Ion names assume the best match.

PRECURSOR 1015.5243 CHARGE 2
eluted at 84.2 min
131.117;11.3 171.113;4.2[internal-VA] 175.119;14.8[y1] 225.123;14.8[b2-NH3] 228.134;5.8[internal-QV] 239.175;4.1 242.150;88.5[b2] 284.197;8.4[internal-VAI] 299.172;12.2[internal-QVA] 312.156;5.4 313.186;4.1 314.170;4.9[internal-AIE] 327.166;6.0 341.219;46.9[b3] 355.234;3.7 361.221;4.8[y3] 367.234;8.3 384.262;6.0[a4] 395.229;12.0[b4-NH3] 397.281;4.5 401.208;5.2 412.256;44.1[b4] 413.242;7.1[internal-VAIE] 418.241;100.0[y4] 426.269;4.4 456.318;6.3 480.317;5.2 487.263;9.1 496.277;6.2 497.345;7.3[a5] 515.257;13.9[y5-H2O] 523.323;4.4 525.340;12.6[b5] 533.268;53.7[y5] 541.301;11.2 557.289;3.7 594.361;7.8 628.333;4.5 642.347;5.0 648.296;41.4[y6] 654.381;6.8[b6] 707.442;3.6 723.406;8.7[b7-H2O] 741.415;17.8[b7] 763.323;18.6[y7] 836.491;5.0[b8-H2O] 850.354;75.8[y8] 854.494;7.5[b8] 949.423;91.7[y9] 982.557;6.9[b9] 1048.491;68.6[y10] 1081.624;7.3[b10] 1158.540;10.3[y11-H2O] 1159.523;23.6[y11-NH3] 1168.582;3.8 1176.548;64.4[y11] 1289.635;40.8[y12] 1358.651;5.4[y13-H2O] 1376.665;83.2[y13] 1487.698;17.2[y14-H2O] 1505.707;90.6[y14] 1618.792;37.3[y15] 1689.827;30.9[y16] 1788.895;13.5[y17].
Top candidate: LQVAIESLQVVSDDN[Deamidated]GSVR (confidence 99%)
Modified residues: deamidation on N15 | Matched intensity: 91% | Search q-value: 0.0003 | Source protein: K(+) efflux antiporter 2 (KIW84_045189, A0A9D4XHX9) | Residues: 207-225 | Measured neutral mass: 2029.034 Da | Order not shown by the fragments: L1-Q2, S17-V18

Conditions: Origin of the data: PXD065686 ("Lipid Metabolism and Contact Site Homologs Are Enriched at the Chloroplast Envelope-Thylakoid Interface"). The biological material was derived from Lathyrus oleraceus. Proteins were cut into peptides with trypsin. The mass spectrometer used for acquisition was Orbitrap Eclipse.